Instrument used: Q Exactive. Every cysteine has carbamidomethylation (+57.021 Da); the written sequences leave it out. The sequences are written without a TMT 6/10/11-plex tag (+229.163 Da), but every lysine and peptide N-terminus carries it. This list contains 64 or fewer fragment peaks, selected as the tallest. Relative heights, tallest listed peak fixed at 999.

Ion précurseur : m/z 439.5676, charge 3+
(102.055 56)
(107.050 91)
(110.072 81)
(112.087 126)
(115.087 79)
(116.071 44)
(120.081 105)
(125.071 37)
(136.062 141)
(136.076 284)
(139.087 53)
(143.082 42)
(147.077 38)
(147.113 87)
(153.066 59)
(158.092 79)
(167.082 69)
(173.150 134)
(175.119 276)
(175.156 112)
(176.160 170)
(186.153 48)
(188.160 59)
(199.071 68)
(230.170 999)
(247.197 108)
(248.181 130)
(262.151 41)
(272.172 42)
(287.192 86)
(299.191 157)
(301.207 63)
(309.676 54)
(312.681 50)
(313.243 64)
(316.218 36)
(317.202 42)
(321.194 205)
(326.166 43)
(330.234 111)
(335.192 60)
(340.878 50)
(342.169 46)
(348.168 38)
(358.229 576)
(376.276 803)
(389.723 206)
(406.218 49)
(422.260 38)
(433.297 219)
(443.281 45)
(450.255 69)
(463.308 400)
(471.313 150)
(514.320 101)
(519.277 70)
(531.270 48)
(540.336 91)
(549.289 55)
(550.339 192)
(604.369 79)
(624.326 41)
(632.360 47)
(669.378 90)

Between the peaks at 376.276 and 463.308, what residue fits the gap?
Subtraction gives 87.032, which matches the residue mass of serine (S) (87.032).

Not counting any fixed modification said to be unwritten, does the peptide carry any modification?
Yes, list phosphorylation on S3.

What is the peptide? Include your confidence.
QLS[Phospho]ESSK (very strong)

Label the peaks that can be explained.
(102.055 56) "E immonium"
(107.050 91) "n/a"
(110.072 81) "n/a"
(112.087 126) "n/a"
(115.087 79) "n/a"
(116.071 44) "n/a"
(120.081 105) "n/a"
(125.071 37) "n/a"
(136.062 141) "n/a"
(136.076 284) "n/a"
(139.087 53) "n/a"
(143.082 42) "n/a"
(147.077 38) "n/a"
(147.113 87) "n/a"
(153.066 59) "n/a"
(158.092 79) "n/a"
(167.082 69) "n/a"
(173.150 134) "n/a"
(175.119 276) "n/a"
(175.156 112) "n/a"
(176.160 170) "n/a"
(186.153 48) "n/a"
(188.160 59) "n/a"
(199.071 68) "n/a"
(230.170 999) "tag ion"
(247.197 108) "n/a"
(248.181 130) "n/a"
(262.151 41) "n/a"
(272.172 42) "n/a"
(287.192 86) "n/a"
(299.191 157) "n/a"
(301.207 63) "n/a"
(309.676 54) "n/a"
(312.681 50) "n/a"
(313.243 64) "n/a"
(316.218 36) "n/a"
(317.202 42) "n/a"
(321.194 205) "n/a"
(326.166 43) "n/a"
(330.234 111) "a1"
(335.192 60) "n/a"
(340.878 50) "n/a"
(342.169 46) "n/a"
(348.168 38) "n/a"
(358.229 576) "b1"
(376.276 803) "y1"
(389.723 206) "n/a"
(406.218 49) "n/a"
(422.260 38) "n/a"
(433.297 219) "n/a"
(443.281 45) "n/a"
(450.255 69) "n/a"
(463.308 400) "y2"
(471.313 150) "b2"
(514.320 101) "n/a"
(519.277 70) "n/a"
(531.270 48) "n/a"
(540.336 91) "b3-H3PO4"
(549.289 55) "n/a"
(550.339 192) "y3"
(604.369 79) "n/a"
(624.326 41) "n/a"
(632.360 47) "n/a"
(669.378 90) "b4-H3PO4"

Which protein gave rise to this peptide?
C2 domain-containing protein 2 (C2CD2, Q9Y426), residues 495 to 501.